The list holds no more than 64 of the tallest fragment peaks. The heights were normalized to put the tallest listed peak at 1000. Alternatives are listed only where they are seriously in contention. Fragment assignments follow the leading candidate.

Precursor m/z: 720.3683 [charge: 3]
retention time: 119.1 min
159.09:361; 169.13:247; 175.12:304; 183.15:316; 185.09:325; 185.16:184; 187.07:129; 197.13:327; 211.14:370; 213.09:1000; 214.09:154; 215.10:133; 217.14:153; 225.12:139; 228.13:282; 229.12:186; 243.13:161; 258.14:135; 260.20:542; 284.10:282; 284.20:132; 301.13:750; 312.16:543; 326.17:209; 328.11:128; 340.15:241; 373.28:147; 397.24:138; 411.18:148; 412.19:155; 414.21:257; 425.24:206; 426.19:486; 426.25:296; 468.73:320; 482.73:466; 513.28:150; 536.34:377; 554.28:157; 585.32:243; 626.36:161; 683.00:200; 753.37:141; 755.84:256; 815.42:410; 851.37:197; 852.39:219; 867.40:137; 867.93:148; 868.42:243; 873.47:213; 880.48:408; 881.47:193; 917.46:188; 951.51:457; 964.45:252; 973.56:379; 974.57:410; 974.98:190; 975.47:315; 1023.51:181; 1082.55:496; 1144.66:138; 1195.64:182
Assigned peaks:
260.20 → y(2)
373.28 → y(3)
536.34 → y(4)
880.48 → y(8)
951.51 → y(9)
1082.55 → y(10)
1195.64 → y(11)
867.93 → y(15)²⁺
917.46 → y(16)²⁺
974.98 → y(17)²⁺
1023.51 → y(18)²⁺
211.14 → b(2)
326.17 → b(3)
425.24 → b(4)
964.45 → b(8)
482.73 → b(8)²⁺
183.15 → a(2)
397.24 → a(4)
312.16 → int. PDV
554.28 → int. PDVLE
Likeliest peptide: IPDVLEC(cam)HLMAGTADYILK, 99%
Mods: carbamidomethylation on C7 | Chemical formula: C96H155N23O29S2 | Error: +1.3 ppm | Share of listed intensity explained: 34% | Bond coverage: 11 of 18 | From protein: Transcriptional regulator, AsnC family (SPO0223, Q5LX17) | Neutral mass: 2158.083 Da | Order not fixed by the main ion series: L5-H8, G12-D15, L18-K19

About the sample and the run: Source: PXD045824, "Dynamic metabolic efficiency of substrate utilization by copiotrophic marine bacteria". Species in the dataset: Alteromonas macleodii and Ruegeria pomeroyi DSS-3. Conditions of this sample: strain: DSS-3; material: cells; medium: acetate. The proteins were cleaved with trypsin. The mass spectrometer used for acquisition was Orbitrap Fusion.